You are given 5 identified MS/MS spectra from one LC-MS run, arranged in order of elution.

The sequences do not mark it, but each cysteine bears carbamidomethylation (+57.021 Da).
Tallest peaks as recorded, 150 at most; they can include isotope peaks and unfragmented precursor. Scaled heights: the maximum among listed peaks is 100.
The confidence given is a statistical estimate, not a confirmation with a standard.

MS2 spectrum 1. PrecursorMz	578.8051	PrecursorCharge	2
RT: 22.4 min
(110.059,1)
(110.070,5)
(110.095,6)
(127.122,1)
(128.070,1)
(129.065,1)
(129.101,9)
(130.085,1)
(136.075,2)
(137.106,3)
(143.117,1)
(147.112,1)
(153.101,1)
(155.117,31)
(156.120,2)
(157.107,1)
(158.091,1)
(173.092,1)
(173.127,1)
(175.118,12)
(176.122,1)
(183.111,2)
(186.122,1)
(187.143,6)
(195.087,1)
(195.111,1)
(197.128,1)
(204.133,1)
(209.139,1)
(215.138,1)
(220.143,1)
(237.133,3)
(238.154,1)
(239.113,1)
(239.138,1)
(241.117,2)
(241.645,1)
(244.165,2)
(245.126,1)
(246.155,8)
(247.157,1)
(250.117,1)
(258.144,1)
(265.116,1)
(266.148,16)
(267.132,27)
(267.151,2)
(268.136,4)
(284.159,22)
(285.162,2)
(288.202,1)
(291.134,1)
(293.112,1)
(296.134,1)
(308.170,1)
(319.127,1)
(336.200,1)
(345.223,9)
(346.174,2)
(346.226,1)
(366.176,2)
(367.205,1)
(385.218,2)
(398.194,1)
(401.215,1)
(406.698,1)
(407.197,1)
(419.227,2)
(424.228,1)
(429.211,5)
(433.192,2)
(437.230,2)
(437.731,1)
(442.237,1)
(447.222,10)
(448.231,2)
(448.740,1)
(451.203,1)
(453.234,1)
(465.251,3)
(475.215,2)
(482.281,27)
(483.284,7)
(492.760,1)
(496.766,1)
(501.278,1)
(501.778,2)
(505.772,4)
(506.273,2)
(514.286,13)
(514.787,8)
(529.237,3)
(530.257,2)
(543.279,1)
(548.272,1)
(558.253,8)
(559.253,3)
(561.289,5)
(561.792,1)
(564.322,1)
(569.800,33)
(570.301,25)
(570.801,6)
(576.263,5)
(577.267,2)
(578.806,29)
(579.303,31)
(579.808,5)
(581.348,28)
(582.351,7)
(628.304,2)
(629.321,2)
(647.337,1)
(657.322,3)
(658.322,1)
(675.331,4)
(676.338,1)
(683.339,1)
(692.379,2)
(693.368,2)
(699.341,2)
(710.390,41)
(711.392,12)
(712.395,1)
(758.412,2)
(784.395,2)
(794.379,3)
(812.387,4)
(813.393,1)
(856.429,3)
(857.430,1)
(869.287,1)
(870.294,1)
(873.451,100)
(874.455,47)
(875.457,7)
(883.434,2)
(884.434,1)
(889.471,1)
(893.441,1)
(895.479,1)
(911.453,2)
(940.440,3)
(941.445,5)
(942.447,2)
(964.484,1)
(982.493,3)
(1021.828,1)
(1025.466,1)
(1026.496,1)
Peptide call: [Delta:H(2)C(2)]-EKYEVHVAR - 0.85
PTMs: an acetaldehyde adduct on the N-terminus | Monoisotopic mass: 1155.6037 Da | Intensity explained: 78% | Source protein: PgPepO oligopeptidase peptidase family M13 (Fjoh_0959, A5FLC8) | Protein's organism: Flavobacterium johnsoniae | Measured neutral mass: 1155.596 Da | Order not shown by the fragments: none
Fragment ions:
873.451: y7
874.455: y7 isotope
710.390: y6
569.800: precursor-H2O++
579.303: precursor++ isotope
578.806: precursor++
581.348: y5
482.281: y4
267.132: b2-NH3
570.301: precursor-H2O++ isotope
284.159: b2
266.148: b2-H2O
711.392: y6 isotope
175.118: y1
447.222: b3
345.223: y3
558.253: b4-H2O
246.155: y2
483.284: y4 isotope
875.457: y7 2nd isotope
582.351: y5 isotope
570.801: precursor-H2O++ 2nd isotope
429.211: b3-H2O
110.070: immonium H
576.263: b4
579.808: precursor++ 2nd isotope
812.387: b6
268.136: b2-NH3 isotope
675.331: b5
856.429: y7-NH3
237.133: internal-VH
657.322: b5-H2O
794.379: b6-H2O
982.493: b8
465.251: y4-NH3
559.253: b4-H2O isotope
529.237: internal-YEVH
285.162: b2 isotope
437.230: y7++
419.227: a3
136.075: immonium Y
267.151: b2-H2O isotope
911.453: b7
577.267: b4 isotope
693.368: y6-NH3
692.379: y6-H2O
366.176: internal-EVH
784.395: a6
293.112: internal-YE
647.337: a5
176.122: y1 isotope
712.395: y6 2nd isotope
857.430: y7-NH3 isotope
813.393: b6 isotope
437.731: y7++ isotope
128.070: a1
157.107: y1-H2O
407.197: b6++ isotope
406.698: b6++
336.200: internal-VHV
209.139: internal-VH-CO
501.278: y8++
158.091: y1-NH3
564.322: y5-NH3
964.484: b8-H2O
346.226: y3 isotope
676.338: b5 isotope
658.322: b5-H2O isotope
893.441: b7-H2O
308.170: internal-HVA
265.116: internal-YE-CO
241.645: y4++
492.760: y8-NH3++
548.272: a4
247.157: y2 isotope

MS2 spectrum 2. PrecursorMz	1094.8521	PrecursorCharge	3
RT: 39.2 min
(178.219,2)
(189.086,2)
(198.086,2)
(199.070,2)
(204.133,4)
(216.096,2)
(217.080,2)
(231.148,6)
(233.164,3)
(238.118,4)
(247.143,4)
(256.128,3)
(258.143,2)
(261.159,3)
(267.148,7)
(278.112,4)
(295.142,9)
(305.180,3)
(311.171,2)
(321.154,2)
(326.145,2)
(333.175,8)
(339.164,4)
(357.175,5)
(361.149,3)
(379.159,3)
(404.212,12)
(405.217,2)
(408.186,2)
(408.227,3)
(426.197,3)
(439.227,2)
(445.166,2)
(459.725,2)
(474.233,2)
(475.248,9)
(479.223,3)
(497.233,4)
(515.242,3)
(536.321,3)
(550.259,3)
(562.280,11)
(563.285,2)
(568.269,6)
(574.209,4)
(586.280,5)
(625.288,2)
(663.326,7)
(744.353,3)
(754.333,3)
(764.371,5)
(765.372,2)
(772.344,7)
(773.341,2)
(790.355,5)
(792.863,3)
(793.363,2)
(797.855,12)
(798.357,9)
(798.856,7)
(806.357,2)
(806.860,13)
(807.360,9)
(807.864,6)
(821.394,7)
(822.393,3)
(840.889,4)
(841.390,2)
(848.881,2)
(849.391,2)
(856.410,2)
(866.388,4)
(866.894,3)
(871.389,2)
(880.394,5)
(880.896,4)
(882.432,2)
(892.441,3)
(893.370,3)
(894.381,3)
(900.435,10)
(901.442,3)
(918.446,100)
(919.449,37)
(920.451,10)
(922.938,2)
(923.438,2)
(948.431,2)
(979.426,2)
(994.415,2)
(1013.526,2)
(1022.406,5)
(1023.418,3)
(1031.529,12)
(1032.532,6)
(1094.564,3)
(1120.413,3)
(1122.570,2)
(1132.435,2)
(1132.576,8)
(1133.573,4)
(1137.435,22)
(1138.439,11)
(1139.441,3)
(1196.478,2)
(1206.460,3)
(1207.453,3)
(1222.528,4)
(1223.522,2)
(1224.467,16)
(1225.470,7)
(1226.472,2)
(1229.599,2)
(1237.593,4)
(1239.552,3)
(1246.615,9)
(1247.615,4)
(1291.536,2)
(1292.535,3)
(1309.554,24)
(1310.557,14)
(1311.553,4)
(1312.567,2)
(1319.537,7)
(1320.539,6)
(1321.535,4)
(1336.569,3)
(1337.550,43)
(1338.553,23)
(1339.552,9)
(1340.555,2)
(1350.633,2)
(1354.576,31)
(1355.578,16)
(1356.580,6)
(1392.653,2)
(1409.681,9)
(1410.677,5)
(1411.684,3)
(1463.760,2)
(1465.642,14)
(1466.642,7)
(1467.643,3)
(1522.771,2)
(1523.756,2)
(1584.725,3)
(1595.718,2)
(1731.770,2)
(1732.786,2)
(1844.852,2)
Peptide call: DTNNEYREDSLKFFIYNTLPGTTSAAGEK via the M+1 peak - 0.99
PTMs: none | Monoisotopic mass: 3280.5524 Da | Intensity explained: 76% | Source protein: Aconitase (Fjoh_1951, A5FII7) | Protein's organism: Flavobacterium johnsoniae | Measured neutral mass: 3281.534 Da (M+1 peak) | Order not shown by the fragments: D1-T2, Y6-R7, G27-K29
Fragment ions:
918.446: y10
1337.550: b11
919.449: y10 isotope
1309.554: a11
1338.553: b11 isotope
1137.435: b9
1224.467: b10
1465.642: b12
1310.557: a11 isotope
806.860: b13++
797.855: b13-H2O++
404.212: y4
1031.529: y11
562.280: y6
1138.439: b9 isotope
920.451: y10 2nd isotope
900.435: y10-H2O
1246.615: y13
475.248: y5
798.357: b13-H2O++ isotope
1339.552: b11 2nd isotope
295.142: internal-FF
807.360: b13++ isotope
1409.681: y14
333.175: y3
1132.576: y12
663.326: y7
267.148: internal-FF-CO
821.394: y9
1225.470: b10 isotope
1466.642: b12 isotope
1319.537: b11-H2O
798.856: b13-H2O++ 2nd isotope
1032.532: y11 isotope
1320.539: b11-H2O isotope
807.864: b13++ 2nd isotope
764.371: y8
880.394: b14++
1410.677: y14 isotope
1022.406: b8
357.175: internal-PGTT
1311.553: a11 2nd isotope
880.896: b14++ isotope
1321.535: b11-H2O 2nd isotope
574.209: b5
238.118: internal-PGT-H2O
1133.573: y12 isotope
278.112: internal-YN
1247.615: y13 isotope
1206.460: b10-H2O
361.149: internal-YNT-H2O
515.242: internal-PGTTSA
256.128: internal-PGT
379.159: internal-YNT
893.370: b7
233.164: internal-FI-CO
1023.418: b8 isotope
408.227: internal-FFI
894.381: b7 isotope
1467.643: b12 2nd isotope
901.442: y10-H2O isotope
261.159: internal-FI
1139.441: b9 2nd isotope
822.393: y9 isotope
1411.684: y14 2nd isotope
536.321: internal-LKFF
1120.413: b9-NH3
216.096: internal-TN
199.070: b2-H2O
445.166: b4
994.415: a8
258.143: y2-H2O
1226.472: b10 2nd isotope
217.080: b2
1013.526: y11-H2O
871.389: b14-H2O++
189.086: a2
198.086: internal-TN-H2O
1340.555: b11 3rd isotope
1392.653: y14-NH3
459.725: y10++
1312.567: a11 3rd isotope
765.372: y8 isotope
1196.478: a10
1229.599: y13-NH3
563.285: y6 isotope
1522.771: y15
405.217: y4 isotope

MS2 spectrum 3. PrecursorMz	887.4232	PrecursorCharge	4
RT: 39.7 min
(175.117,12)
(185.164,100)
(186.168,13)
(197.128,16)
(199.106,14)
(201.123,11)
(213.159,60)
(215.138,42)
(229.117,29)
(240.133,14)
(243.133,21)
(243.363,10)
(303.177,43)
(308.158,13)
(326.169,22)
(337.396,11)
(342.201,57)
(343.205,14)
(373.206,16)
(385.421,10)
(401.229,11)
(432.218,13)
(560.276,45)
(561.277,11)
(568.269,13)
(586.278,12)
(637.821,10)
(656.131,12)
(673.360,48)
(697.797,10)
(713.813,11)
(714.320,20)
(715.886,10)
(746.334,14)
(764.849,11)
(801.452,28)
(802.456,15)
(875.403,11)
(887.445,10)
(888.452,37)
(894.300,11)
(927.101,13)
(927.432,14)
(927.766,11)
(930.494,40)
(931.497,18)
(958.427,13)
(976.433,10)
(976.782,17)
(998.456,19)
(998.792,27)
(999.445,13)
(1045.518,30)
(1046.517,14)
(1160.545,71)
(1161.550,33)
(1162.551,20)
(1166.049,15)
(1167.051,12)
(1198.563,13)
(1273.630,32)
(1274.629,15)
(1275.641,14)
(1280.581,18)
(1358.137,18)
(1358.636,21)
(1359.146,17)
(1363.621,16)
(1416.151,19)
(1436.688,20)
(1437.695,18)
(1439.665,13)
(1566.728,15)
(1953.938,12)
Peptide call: IVELTPN[Deamidated]GVIDRYM[Oxidation]TFDEYLDDEKIQEQR - 0.90
PTMs: deamidation on N7 and oxidation on M14 | Monoisotopic mass: 3545.6872 Da | Intensity explained: 63% | Source protein: Probable ATP-binding protein YbiT (Fjoh_4550, A5FB71) | Protein's organism: Flavobacterium johnsoniae | Measured neutral mass: 3545.664 Da | Order not shown by the fragments: I1-V2, L4-N7, G8-E18
Fragment ions:
185.164: a2
1160.545: y9
213.159: b2
342.201: b3
673.360: y5
560.276: y4
303.177: y2
215.138: internal-LT
930.494: y7
1161.550: y9 isotope
1273.630: y10
1045.518: y8
229.117: internal-VE
801.452: y6
243.133: internal-EL
1162.551: y9 2nd isotope
1436.688: y11
1437.695: y11 isotope
931.497: y7 isotope
197.128: internal-LT-H2O
1274.629: y10 isotope
802.456: y6 isotope
199.106: internal-TP
927.432: y22+++ isotope
343.205: b3 isotope
1046.517: y8 isotope
1275.641: y10 2nd isotope
432.218: y3
927.101: y22+++
186.168: a2 isotope
175.117: y1
401.229: y6++
927.766: y22+++ 2nd isotope
201.123: internal-VE-CO
561.277: y4 isotope

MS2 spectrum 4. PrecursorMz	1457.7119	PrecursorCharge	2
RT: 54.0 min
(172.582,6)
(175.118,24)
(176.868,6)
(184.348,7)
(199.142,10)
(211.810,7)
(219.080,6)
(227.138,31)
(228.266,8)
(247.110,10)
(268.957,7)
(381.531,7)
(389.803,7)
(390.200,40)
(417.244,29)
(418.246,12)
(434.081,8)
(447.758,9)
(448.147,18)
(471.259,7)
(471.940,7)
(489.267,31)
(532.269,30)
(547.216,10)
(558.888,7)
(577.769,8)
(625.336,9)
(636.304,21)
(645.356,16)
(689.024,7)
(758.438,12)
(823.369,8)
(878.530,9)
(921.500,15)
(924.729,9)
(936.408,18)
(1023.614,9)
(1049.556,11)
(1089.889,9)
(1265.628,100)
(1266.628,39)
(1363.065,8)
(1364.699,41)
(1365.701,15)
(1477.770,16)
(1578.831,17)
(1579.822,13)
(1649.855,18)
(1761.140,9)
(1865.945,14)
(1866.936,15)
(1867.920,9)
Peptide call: [Acetyl]-LAYVM[Oxidation]AGGDLSEATLVSEQYLLDIER - 0.90
PTMs: acetylation on the N-terminus and oxidation on M5 | Monoisotopic mass: 2913.4318 Da | Intensity explained: 75% | Source protein: 3-hydroxyacyl-CoA dehydrogenase, NAD-binding (Fjoh_4753, A5FAL7) | Protein's organism: Flavobacterium johnsoniae | Measured neutral mass: 2913.409 Da | Order not shown by the fragments: L1-A2, A6-D9, S11-E12, S17-E18, I24-E25
Fragment ions:
1265.628: y10
1364.699: y11
390.200: b3
1266.628: y10 isotope
489.267: b4
227.138: b2
532.269: y4
417.244: y3
175.118: y1
636.304: b5
1649.855: y14
936.408: b9
1578.831: y13
1477.770: y12
645.356: y5
1365.701: y11 isotope
1866.936: y16 isotope
921.500: y7
1865.945: y16
1579.822: y13 isotope
758.438: y6
418.246: y3 isotope
1049.556: y8
199.142: a2
247.110: internal-VM[Oxidation]
471.259: b4-H2O
219.080: internal-M[Oxidation]A

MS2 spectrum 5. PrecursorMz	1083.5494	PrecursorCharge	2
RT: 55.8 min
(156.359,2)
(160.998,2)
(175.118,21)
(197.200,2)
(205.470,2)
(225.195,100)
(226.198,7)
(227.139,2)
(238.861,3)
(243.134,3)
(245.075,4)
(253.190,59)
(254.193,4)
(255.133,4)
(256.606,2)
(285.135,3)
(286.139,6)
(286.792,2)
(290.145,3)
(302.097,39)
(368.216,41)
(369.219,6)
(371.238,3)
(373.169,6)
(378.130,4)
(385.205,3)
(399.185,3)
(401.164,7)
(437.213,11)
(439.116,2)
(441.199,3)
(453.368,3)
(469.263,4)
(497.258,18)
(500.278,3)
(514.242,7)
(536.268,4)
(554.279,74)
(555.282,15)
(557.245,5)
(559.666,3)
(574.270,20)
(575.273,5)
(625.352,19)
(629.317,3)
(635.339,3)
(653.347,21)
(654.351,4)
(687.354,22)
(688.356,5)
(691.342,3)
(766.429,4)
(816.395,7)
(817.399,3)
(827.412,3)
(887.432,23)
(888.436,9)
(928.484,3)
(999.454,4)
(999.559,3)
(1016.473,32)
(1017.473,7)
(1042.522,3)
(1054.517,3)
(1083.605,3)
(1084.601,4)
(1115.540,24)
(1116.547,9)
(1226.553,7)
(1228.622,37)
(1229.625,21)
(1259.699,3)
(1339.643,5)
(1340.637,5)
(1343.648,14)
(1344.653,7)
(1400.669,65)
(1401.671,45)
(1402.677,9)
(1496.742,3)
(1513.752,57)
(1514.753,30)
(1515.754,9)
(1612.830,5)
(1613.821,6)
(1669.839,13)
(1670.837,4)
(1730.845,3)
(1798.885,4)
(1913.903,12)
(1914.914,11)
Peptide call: [Delta:H(2)C(2)]-IIDEGVLGDLVEAEIHFDR - 0.85
PTMs: an acetaldehyde adduct on the N-terminus | Monoisotopic mass: 2165.1004 Da | Intensity explained: 90% | Source protein: Oxidoreductase domain protein (Fjoh_1166, A5FKS2) | Protein's organism: Flavobacterium johnsoniae | Measured neutral mass: 2165.084 Da | Order not shown by the fragments: I1-I2
Fragment ions:
225.195: a2
554.279: b5
1400.669: y12
253.190: b2
1513.752: y13
1401.671: y12 isotope
368.216: b3
302.097: internal-DEG
1228.622: y10
1016.473: y8
1514.753: y13 isotope
1115.540: y9
887.432: y7
687.354: y5
175.118: y1
1229.625: y10 isotope
653.347: b6
574.270: y4
625.352: a6
497.258: b4
555.282: b5 isotope
1343.648: y11
1669.839: y15
1913.903: y17
1914.914: y17 isotope
437.213: y3
888.436: y7 isotope
1116.547: y9 isotope
1402.677: y12 2nd isotope
1515.754: y13 2nd isotope
816.395: y6
226.198: a2 isotope
1344.653: y11 isotope
1017.473: y8 isotope
401.164: internal-DEGV
369.219: b3 isotope
286.139: internal-EGV
1613.821: y14 isotope
1612.830: y14
557.245: y4-NH3
575.273: y4 isotope
688.356: y5 isotope
654.351: b6 isotope
536.268: b5-H2O
254.193: b2 isotope
1670.837: y15 isotope
1798.885: y16
999.454: y8-NH3
469.263: a4
245.075: internal-DE
766.429: b7
1496.742: y13-NH3
635.339: b6-H2O
385.205: internal-VLGD
243.134: internal-EI
285.135: internal-HF
817.399: y6 isotope
290.145: y2

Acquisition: Taxonomy: Flavobacterium johnsoniae UW101. The protein sample was treated with trypsin for digestion. MS instrument: Orbitrap Fusion Lumos.